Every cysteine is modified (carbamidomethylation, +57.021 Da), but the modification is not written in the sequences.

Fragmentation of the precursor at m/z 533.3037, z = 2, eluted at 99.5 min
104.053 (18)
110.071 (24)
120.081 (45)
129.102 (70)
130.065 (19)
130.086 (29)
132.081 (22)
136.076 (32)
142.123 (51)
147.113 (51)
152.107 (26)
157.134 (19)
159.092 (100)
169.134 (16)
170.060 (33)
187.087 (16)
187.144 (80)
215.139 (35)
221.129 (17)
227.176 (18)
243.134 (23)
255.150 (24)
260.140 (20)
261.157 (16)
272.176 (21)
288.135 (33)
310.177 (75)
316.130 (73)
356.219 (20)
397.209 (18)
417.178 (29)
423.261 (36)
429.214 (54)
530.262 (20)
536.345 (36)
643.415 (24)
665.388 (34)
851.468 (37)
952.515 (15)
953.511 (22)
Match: LTWELLYK 99%
PTMs: none; Monoisotopic mass: 1064.5906 Da; Error: +2.1 ppm; Backbone bonds with an ion: 7 of 7; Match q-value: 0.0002; Protein match: Ser/Thr phosphatase family protein (HMPREF0397_1872, D5RF87); Location: 58-65; Observed mass: 1064.593 Da; Order not fixed by the main ion series: none
Fragment ions: 129.102 y1-H2O+, 130.086 y1-NH3+, 136.076 imm Y, 147.113 y1+, 159.092 imm W, 187.144 a2+, 215.139 b2+, 227.176 int LL, 243.134 int EL, 260.140 int TW-CO, 288.135 int TW, 310.177 y2+, 316.130 int WE, 356.219 int ELL, 417.178 int TWE, 423.261 y3+, 429.214 int WEL, 530.262 b4+, 536.345 y4+, 665.388 y5+, 851.468 y6+, 952.515 y7+

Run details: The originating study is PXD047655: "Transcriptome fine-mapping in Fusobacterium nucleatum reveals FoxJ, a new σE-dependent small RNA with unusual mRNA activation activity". The sample was sourced from Fusobacterium nucleatum subsp. nucleatum ATCC 23726. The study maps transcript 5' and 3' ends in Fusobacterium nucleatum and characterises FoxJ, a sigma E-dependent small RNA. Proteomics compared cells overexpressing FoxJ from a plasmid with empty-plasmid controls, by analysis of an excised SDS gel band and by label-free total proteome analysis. Sample details: strain: ATCC 23726; material: cells; genome: NZ_CP028109.1. Enzyme: trypsin. Note that the data were acquired on Orbitrap Fusion with HCD fragmentation.